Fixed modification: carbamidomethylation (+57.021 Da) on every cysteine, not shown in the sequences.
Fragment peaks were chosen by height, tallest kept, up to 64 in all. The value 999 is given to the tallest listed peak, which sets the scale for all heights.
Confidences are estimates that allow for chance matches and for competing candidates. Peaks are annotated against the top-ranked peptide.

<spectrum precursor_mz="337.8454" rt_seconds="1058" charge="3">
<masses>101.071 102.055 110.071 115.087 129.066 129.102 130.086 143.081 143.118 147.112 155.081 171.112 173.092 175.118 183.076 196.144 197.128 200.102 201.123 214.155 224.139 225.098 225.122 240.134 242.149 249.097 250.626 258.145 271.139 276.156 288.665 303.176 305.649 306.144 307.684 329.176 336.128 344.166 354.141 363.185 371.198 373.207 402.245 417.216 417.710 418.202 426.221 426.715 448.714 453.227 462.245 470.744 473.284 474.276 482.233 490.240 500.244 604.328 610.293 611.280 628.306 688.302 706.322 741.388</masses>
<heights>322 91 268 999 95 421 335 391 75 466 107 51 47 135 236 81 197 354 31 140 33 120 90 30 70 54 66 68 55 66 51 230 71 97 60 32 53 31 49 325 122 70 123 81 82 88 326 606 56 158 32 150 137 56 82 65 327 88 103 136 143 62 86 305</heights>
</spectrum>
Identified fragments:
101.071  immonium Q
102.055  immonium E
110.071  immonium H
115.087  a2
129.102  y1-H2O
130.086  y1-NH3
143.081  b2
147.112  y1
173.092  y3-H2O²⁺
200.102  AQ internal
214.155  QL-CO internal
225.098  HS internal
242.149  QL internal
250.626  y4²⁺
258.145  y2-H2O
271.139  b3
276.156  y2
305.649  y5-H2O²⁺
306.144  y5-NH3²⁺
336.128  HSE-H2O internal
354.141  HSE internal
363.185  y3
371.198  y6²⁺
426.221  y7-H2O²⁺
426.715  y7-NH3²⁺
470.744  y8²⁺
482.233  y4-H2O
500.244  y4
610.293  y5-H2O
611.280  y5-NH3
628.306  y5
741.388  y6
Possible identities: {"AAQLQHSEK": "99%"}
Modified residues: none | Molecular formula: C42H70N14O15 | Calculated mass: 1010.5145 Da | Source protein: Coiled-coil domain-containing protein 6 (CCDC6, Q16204) | Residues: 278-286 | Precursor neutral mass: 1010.514 Da

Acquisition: Organism(s): Homo sapiens. Sample conditions: material: primary fallopian tube epithelial cells. The sample was digested using trypsin. The data were collected using HCD fragmentation.